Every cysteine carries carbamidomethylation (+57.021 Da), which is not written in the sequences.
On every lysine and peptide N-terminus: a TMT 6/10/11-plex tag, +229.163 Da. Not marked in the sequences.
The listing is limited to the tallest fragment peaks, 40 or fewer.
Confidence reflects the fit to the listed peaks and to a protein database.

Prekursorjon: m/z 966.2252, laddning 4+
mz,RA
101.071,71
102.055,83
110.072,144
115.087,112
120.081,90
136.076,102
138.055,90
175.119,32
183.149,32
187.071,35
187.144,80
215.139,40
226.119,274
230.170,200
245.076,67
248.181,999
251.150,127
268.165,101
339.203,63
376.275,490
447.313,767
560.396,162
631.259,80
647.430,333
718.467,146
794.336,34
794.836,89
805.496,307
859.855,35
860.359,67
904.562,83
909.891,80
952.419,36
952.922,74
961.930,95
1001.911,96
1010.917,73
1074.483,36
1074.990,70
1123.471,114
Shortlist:
- HLSNVSS(ph)TGS(ph)IDMVDSPQLATLADEVSASLAK, probability 10%
- HLSNVS(ph)STGS(ph)IDMVDSPQLATLADEVSASLAK, probability 10%
- HLSNVS(ph)S(ph)TGSIDMVDSPQLATLADEVSASLAK, probability 10%
- HLS(ph)NVSSTGS(ph)IDMVDSPQLATLADEVSASLAK, probability 10%
These differ only in where the modification sits.
Precursor neutral mass: 3860.872 Da
Assigned peaks (top candidate): imm(Q) (101.071), imm(E) (102.055), imm(H) (110.072), int(AD) (187.071), int(TL-CO) (187.144), int(TL) (215.139), int(PQ) (226.119), intact tag (230.170), int(DE) (245.076), int(PQL) (339.203), y1 (376.275), y2 (447.313), y3 (560.396), y4 (647.430), y5 (718.467), b12++ (794.336), y6 (805.496), b13++ (859.855), b13++ M+1 (860.359), y7 (904.562), b16-NH3++ (1001.911)

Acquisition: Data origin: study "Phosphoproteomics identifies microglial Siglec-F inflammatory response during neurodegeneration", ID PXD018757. The sample is from Mus musculus. Recorded for this sample: method: TMT labelled, phosphopeptide enrichment, LC-MS/MS. Protein cleavage by trypsin. The experiment used HCD for fragmentation.